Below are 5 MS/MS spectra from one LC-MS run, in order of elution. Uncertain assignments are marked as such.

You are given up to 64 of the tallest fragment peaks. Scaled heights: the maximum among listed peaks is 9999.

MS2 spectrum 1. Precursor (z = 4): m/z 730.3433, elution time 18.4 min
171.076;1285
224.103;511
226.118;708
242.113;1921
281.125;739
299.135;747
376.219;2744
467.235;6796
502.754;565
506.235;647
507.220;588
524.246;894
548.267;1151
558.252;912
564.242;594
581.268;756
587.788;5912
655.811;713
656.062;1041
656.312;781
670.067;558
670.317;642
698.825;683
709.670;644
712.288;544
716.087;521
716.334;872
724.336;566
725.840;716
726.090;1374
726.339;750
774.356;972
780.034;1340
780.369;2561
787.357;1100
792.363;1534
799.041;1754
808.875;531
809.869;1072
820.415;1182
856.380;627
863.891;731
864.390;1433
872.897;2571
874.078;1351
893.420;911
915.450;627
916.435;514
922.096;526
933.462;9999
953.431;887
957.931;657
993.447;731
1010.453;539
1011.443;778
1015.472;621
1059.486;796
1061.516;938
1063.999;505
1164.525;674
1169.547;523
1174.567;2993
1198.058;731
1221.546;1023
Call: GPSGPQGPGGPP[Oxidation]GP[Oxidation]KGNSGEP[Oxidation]GAP[Oxidation]GSKGDTGAK
Match probability: 70%
Lower-ranked matches: something else [30%]
Explained peaks:
171.076 → P[Oxidation]G internal
224.103 → b3-H2O
226.118 → PQ internal
242.113 → b3
281.125 → b4-H2O
299.135 → b4
376.219 → y4
467.235 → y10++
502.754 → y11++
506.235 → b6-H2O
507.220 → b6-NH3
524.246 → b6
548.267 → y6
558.252 → P[Oxidation]GSKGD internal
564.242 → b7-NH3
581.268 → b7
587.788 → y13++
670.067 → y30++++
670.317 → b16-H2O++
709.670 → y23+++
716.087 → y32++++
716.334 → y32++++ M+1
724.336 → y16++
725.840 → parent-H2O++++
726.090 → parent-NH3++++
726.339 → parent-NH3++++ M+1
774.356 → b10-H2O
780.034 → y26+++
780.369 → y26+++ M+1
792.363 → b10
799.041 → y27+++
809.869 → y18++
820.415 → y9
863.891 → b20-H2O++
864.390 → b20-NH3++
872.897 → b20++
874.078 → y29+++
915.450 → y10-H2O
916.435 → y10-NH3
922.096 → y31+++
933.462 → y10
957.931 → b22++
993.447 → b23++
1015.472 → y22++
1059.486 → b13
1061.516 → y12
1063.999 → y23++
1169.547 → y26++
1174.567 → y13
1198.058 → y27++

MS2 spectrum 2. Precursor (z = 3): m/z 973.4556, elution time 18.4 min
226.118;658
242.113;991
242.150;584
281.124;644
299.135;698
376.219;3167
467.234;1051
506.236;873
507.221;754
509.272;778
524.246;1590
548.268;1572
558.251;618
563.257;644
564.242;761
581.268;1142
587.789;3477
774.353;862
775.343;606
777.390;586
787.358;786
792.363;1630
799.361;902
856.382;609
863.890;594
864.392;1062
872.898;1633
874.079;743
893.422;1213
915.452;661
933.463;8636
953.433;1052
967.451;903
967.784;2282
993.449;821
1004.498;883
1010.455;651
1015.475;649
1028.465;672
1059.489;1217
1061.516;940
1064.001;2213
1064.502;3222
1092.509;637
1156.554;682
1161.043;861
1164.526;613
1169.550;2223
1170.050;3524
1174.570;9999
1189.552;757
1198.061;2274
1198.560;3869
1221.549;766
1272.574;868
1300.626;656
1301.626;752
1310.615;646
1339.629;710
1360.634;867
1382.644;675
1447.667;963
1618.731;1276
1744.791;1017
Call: GPSGPQGPGGPP[Oxidation]GP[Oxidation]KGNSGEP[Oxidation]GAP[Oxidation]GSKGDTGAK
Match probability: 70%
Lower-ranked matches: something else [30%]
Explained peaks:
226.118 → PQ internal
242.113 → b3
242.150 → P[Oxidation]K internal
281.124 → b4-H2O
299.135 → b4
376.219 → y4
467.234 → y10++
506.236 → b6-H2O
507.221 → b6-NH3
509.272 → PP[Oxidation]GP[Oxidation]K internal
524.246 → b6
548.268 → y6
558.251 → P[Oxidation]GSKGD internal
563.257 → b7-H2O
564.242 → b7-NH3
581.268 → b7
587.789 → y13++
774.353 → b10-H2O
775.343 → b10-NH3
792.363 → b10
863.890 → b20-H2O++
864.392 → b20-NH3++
872.898 → b20++
915.452 → y10-H2O
933.463 → y10
967.451 → parent-H2O+++
967.784 → parent-NH3+++
993.449 → b23++
1004.498 → y11
1015.475 → y22++
1059.489 → b13
1061.516 → y12
1064.001 → y23++
1064.502 → y23++ M+1
1092.509 → y24++
1156.554 → y13-H2O
1161.043 → y26-NH3++
1169.550 → y26++
1170.050 → y26++ M+1
1174.570 → y13
1189.552 → y27-NH3++
1198.061 → y27++
1198.560 → y27++ M+1
1300.626 → b15
1301.626 → b15 M+1
1310.615 → y29++
1339.629 → b16-H2O
1360.634 → y15
1382.644 → y31++
1447.667 → y16
1618.731 → y18
1744.791 → b20

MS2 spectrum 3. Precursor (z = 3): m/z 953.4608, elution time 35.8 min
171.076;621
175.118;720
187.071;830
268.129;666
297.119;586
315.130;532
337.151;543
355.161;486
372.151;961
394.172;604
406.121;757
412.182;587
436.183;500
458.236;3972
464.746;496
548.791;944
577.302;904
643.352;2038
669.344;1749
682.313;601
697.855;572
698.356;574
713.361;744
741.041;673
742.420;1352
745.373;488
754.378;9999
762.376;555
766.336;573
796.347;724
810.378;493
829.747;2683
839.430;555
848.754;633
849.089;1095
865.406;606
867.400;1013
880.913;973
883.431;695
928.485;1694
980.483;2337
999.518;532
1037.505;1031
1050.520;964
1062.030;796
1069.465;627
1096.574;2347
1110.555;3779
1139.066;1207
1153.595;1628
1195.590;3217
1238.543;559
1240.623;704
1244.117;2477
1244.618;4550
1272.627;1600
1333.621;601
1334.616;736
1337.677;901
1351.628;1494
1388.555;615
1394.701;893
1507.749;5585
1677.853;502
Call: GEQGPP[Oxidation]GPP[Oxidation]GFQGLP[Oxidation]GPSGPAGEVGKPGER
Match probability: 75%
Lower-ranked matches: something else [25%]
Explained peaks:
171.076 → P[Oxidation]G internal
175.118 → y1
187.071 → b2
268.129 → GPP[Oxidation] internal
297.119 → b3-H2O
315.130 → b3
355.161 → P[Oxidation]GPS internal
372.151 → b4
412.182 → EQGP internal
458.236 → y4
464.746 → y9++
548.791 → y11++
577.302 → y12++
643.352 → y6
669.344 → y14++
697.855 → y15++
698.356 → y15++ M+1
742.420 → y7
745.373 → y16-H2O++
754.378 → y16++
839.430 → y18++
848.754 → y27+++
849.089 → y27+++ M+1
928.485 → y9
999.518 → y10
1062.030 → y22++
1096.574 → y11
1110.555 → y23++
1139.066 → y24++
1153.595 → y12
1195.590 → y25++
1238.543 → b13
1240.623 → y13
1244.117 → y26++
1244.618 → y26++ M+1
1272.627 → y27++
1333.621 → b14-H2O
1334.616 → b14-H2O M+1
1337.677 → y14
1351.628 → b14
1394.701 → y15
1507.749 → y16
1677.853 → y18

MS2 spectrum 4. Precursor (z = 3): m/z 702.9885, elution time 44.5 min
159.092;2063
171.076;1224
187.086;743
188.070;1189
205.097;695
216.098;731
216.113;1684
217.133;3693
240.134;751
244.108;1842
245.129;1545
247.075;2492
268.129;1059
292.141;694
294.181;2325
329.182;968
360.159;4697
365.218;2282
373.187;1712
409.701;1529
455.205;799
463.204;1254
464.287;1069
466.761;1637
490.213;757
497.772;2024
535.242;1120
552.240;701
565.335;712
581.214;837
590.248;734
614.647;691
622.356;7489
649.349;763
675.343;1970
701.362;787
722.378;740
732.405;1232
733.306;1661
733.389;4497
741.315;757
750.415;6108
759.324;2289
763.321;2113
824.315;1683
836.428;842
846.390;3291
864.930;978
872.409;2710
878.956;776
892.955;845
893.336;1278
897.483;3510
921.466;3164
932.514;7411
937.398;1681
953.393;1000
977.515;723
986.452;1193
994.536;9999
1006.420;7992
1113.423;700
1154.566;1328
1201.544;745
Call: none found

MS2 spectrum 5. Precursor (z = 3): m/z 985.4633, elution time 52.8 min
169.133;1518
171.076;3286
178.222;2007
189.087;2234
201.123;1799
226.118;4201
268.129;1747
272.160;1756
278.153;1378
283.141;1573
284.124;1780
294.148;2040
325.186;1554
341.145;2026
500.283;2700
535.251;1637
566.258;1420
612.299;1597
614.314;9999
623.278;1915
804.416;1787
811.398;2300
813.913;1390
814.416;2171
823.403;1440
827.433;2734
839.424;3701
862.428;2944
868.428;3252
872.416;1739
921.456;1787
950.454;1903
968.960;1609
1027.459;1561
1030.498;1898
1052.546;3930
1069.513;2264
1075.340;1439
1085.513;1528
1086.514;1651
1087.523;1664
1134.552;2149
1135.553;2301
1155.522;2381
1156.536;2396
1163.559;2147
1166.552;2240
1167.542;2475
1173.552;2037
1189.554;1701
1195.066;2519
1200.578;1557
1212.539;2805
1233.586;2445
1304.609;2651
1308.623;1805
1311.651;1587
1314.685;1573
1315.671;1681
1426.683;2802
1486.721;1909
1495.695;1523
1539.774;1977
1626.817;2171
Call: GPEGPQGPP[Oxidation]GHQGPP[Oxidation]GPDEC[Carbamidomethyl]EILDIIMK
Match probability: 30%
Lower-ranked matches: something else [70%]
Explained peaks:
278.153 → y2
284.124 → b3
341.145 → b4
566.258 → b6
623.278 → b7
1027.459 → b11
1155.522 → b12
1166.552 → y21++
1195.066 → y22++
1212.539 → b13

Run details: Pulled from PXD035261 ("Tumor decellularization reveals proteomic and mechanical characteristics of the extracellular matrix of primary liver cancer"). Taxon: Homo sapiens. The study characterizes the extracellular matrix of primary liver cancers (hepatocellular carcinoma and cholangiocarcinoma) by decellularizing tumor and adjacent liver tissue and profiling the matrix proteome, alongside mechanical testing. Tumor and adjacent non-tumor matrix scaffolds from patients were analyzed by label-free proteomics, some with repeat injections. Proteolytic enzyme: trypsin. MS instrument: Orbitrap Fusion Lumos | fragmentation: HCD.